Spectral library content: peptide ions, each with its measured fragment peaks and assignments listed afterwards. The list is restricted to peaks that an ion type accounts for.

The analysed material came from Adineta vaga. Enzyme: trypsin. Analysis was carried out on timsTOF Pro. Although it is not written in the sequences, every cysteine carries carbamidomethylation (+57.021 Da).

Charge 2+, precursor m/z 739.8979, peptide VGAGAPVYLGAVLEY
1123.601   9 = y10
1055.591   85 = b12
956.523   100 = b11
928.523   10 = a11
885.484   42 = b10
828.463   40 = b9
715.373   51 = b8
601.336   45 = PVYLGA internal
552.315   43 = b7
473.276   12 = PVYL internal
424.206   27 = y3
356.192   16 = b5
341.218   17 = LGAV internal
334.178   9 = YLG internal
311.123   8 = y2
293.113   32 = y2-H2O
Chance of being right: 99%

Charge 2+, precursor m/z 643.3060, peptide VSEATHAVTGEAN
1186.534   14 = y12
1153.547   48 = b12
1082.510   90 = b11
1054.517   11 = a11
970.452   8 = y10
953.462   20 = b10
935.455   16 = b10-H2O
896.451   36 = b9
878.439   7 = b9-H2O
798.376   11 = y8
795.402   100 = b8
696.333   78 = b7
678.317   6 = b7-H2O
668.338   15 = a7
634.795   13 = p-NH3(2+)
634.301   11 = p-H2O(2+)
625.294   16 = b6
577.272   9 = b12(2+)
568.272   14 = b12-H2O(2+)
541.759   25 = b11(2+)
532.756   6 = b11-H2O(2+)
491.210   17 = y5
477.237   12 = b10(2+)
473.195   5 = y5-H2O
390.163   11 = y4
373.135   6 = y4-NH3
372.154   14 = y4-H2O
359.156   13 = TGEA internal
316.151   5 = b3
316.113   6 = y3-NH3
315.134   6 = y3-H2O
288.120   12 = SEA internal
258.109   6 = GEA internal
Chance of being right: 99%